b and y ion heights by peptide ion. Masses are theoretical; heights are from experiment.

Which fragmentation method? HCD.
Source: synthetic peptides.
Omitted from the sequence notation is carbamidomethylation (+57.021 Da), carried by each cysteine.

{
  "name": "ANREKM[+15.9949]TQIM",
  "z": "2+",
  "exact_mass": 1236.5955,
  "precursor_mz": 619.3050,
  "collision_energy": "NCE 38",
  "mz": [150.058,186.087,263.142,342.188,373.684,424.208,448.714,471.231,488.237,544.779,599.326,746.361,847.409,975.468],
  "intensity": [47,10,44,34,15,33,12,58,66,16,100,34,13,29],
  "ann": ["y1","b2","y2","b3","b6(2+)","b7(2+)","y7(2+)","b4","b8(2+)","b9(2+)","b5","b6","b7","b8"]
}

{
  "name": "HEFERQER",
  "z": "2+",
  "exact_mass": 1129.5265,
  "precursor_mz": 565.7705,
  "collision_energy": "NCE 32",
  "mz": [175.119,267.109,432.220,432.720,497.241,543.220,588.321,864.432,956.422],
  "intensity": [92,65,16,100,11,14,19,10,51],
  "ann": ["y1","b2","y3","y6(2+)","y7(2+)","b4","y4","y6","b7"]
}

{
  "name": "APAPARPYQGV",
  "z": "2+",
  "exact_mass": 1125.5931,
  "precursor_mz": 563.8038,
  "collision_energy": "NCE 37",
  "mz": [118.086,169.097,175.108,240.134,282.666,303.166,337.187,412.724,444.240,466.230,479.759,528.285,563.282,564.325,661.378,719.383,790.421,824.441,887.473,952.500,958.510,1009.521,1055.563],
  "intensity": [4,57,6,10,1,2,1,1,8,1,1,1,6,2,1,4,10,2,100,2,46,1,5],
  "ann": ["y1","b2","y2","b3","b6(2+)","y3","b4","b8(2+)","y8(2+)","y4","y9(2+)","y10(2+)","y5","b6","b7","y6","y7","b8","y8","b9","y9","b10","y10"]
}

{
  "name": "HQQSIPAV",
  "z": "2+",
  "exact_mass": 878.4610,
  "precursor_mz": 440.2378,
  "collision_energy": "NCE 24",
  "mz": [118.086,189.123,241.111,266.125,286.176,297.653,346.180,394.183,481.215,594.299,762.389],
  "intensity": [26,4,2,8,100,8,15,5,12,90,31],
  "ann": ["y1","y2","b4(2+)","b2","y3","b5(2+)","b6(2+)","b3","b4","b5","b7"]
}

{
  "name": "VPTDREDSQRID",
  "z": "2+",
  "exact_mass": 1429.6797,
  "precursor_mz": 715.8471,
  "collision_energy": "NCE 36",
  "mz": [197.128,403.230,509.749,531.289,592.786,618.321,649.328,666.313,698.347,733.348,813.374,862.390,900.406],
  "intensity": [6,7,62,7,100,77,18,19,9,12,50,12,7],
  "ann": ["b2","y3","y8(2+)","y4","b10(2+)","y5","b11(2+)","y11(2+)","b6","y6","b7","y7","b8"]
}

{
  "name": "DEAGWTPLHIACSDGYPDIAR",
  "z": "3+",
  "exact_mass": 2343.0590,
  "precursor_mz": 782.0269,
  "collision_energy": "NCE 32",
  "mz": [175.119,245.077,246.156,286.164,316.114,359.240,373.135,474.267,559.215,571.320,660.262,734.383,737.841,791.405,842.909,893.433,906.432,993.464,1014.983,1050.502,1153.494,1224.531,1337.615,1474.674],
  "intensity": [17,100,6,10,21,35,18,9,4,66,4,7,41,51,45,25,11,20,14,13,25,61,33,12],
  "ann": ["y1","b2","y2","y5(2+)","b3","y3","b4","y4","b5","y5","b6","y6","y13(2+)","y7","y15(2+)","y16(2+)","y8","y9","y18(2+)","y19(2+)","y10","y11","y12","y13"]
}